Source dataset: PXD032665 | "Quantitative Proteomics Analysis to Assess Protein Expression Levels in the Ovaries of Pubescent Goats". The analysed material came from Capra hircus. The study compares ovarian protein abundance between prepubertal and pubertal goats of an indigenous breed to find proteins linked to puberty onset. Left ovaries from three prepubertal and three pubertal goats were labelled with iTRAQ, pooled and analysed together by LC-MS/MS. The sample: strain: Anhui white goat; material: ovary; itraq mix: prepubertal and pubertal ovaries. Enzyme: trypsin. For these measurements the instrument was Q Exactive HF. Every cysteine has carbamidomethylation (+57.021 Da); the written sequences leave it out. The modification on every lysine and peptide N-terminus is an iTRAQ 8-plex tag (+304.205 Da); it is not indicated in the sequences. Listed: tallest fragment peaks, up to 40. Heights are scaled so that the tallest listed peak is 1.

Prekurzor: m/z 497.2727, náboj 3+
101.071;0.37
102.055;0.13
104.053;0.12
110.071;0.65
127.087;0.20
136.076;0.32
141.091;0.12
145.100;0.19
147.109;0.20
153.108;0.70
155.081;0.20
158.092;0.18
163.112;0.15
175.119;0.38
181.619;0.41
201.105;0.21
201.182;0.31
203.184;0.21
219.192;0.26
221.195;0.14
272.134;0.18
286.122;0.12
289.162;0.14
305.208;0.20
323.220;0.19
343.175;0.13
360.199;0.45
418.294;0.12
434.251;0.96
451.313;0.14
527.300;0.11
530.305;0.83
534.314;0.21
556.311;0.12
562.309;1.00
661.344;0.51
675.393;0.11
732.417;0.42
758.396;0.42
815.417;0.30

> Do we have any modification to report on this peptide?
None.

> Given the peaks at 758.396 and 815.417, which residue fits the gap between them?
Between the peaks lies a gap of 57.021, matching glycine (G), for which the residue mass is 57.021.

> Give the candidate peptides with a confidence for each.
EQLGPMGLAGGR
Confidence: very strong, 99%
Not ruled out: -

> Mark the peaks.
101.071: imm(Q)
102.055: imm(E)
104.053: imm(M)
127.087: internal-GP-CO
155.081: internal-GP
158.092: y1-NH3+
175.119: y1+
272.134: y3-NH3+
286.122: internal-GPM
289.162: y3+
343.175: y4-NH3+
360.199: y4+
434.251: b1+
530.305: y6+
534.314: a2+
562.309: b2+
661.344: y7+
675.393: b3+
732.417: b4+
758.396: y8+
815.417: y9+

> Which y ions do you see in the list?
y1, y3, y4, y6, y7, y8 and y9.

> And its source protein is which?
Syntrophin beta 1 (A0A8C2PLZ3), residues 310 to 321; number of other genes with the same peptide: 1.

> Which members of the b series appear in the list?
b1, b2, b3 and b4.